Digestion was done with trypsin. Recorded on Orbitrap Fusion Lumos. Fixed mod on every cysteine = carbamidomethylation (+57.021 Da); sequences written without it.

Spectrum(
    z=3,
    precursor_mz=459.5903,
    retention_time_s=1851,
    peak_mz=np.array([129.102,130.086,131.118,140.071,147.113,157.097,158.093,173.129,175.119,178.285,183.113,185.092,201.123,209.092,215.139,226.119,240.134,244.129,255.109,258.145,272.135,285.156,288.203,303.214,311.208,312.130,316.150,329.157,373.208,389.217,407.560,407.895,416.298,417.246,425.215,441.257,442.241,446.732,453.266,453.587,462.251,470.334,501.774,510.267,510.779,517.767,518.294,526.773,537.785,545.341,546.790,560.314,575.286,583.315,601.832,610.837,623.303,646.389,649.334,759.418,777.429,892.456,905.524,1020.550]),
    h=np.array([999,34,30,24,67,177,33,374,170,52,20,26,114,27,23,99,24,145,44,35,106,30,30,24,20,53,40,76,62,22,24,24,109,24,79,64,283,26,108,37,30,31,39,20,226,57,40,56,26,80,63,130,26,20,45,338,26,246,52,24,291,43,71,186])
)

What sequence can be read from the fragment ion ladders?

The precursor ion (m/z 459.5903, charge 3+) has a neutral mass of 1375.749 Da.

From the C-terminus, the y series, with water plus one proton (19.018) as its origin:
y1 147.113: +128.095 = K
y2 303.214: +156.101 = R
y3 416.298: +113.084 = L/I
y4 545.341: +129.043 = E
y5 646.389: +101.048 = T
y6 777.429: +131.040 = M
y7 905.524: +128.095 = K
y8 1020.550: +115.026 = D
What remains between the final y ion and the whole peptide (MH+)? 356.21 = an open gap

b-ion ladder, read starting at the N-terminus, from a single proton (1.007):
b 157.097: +156.090 = possibly R, or G + V
b 258.145: +101.048 = T

The complement of y 1020.550 lies 99.07 from b 258.145: V

From these steps alone: {156.090}TVDKMTELRK. Each L may be isoleucine.

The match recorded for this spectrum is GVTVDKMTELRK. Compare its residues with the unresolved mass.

- GV: calculated 156.090, observed 156.090
Calculated mass 1375.749 Da; observed 1375.749 Da.

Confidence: confident, 99%
Marked peaks: a2+ 129.102; int(VT-CO) 173.129; y10++ 610.837; y6+ 777.429; y5+ 646.389; y8++ 510.779; y8+ 1020.550; b2+ 157.097; int(DK) 244.129; y9++ 560.314; int(VT) 201.123; y3+ 416.298; y7++ 453.266; y4+ 545.341; y7+ 905.524; y1+ 147.113; y10-H2O++ 601.832; int(TVD) 316.150; y8-H2O++ 501.774; parent-H2O+++ 453.587; b3+ 258.145; y1-NH3+ 130.086; y10+++ M+1 407.895; b3-H2O+ 240.134; y6-H2O+ 759.418; y2+ 303.214; y10+++ 407.560; y6++ 389.217; int(VT-H2O) 183.113; b6-NH3+ 583.315